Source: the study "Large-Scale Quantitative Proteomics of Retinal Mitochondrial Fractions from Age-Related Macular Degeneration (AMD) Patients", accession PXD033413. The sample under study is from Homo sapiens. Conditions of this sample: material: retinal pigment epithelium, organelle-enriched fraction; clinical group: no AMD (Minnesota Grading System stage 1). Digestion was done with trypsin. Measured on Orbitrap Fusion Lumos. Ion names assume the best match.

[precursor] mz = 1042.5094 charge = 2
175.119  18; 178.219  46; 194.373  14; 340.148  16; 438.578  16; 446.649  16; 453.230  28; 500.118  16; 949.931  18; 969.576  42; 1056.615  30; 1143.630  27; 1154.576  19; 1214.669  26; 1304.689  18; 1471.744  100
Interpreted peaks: y1 (175.119) | y9 (969.576) | y10 (1056.615) | y11 (1143.630) | y12 (1214.669) | y14 (1471.744) | b3 (340.148) | b4 (453.230)
Best candidate: [Gln->pyro-Glu]-QEVIC[Carbamidomethyl]PC[Carbamidomethyl]ASSPEALTVAIR - high, 90%
Molecular formula: C88H146N24O30S2
Monoisotopic mass: 2083.0078 Da
Error: -1.7 ppm
Explained intensity: 64%
Species: Homo sapiens
Measured neutral mass: 2083.004 Da
Residues the ladder does not order: Q1-V3, P6-C7, P11-I18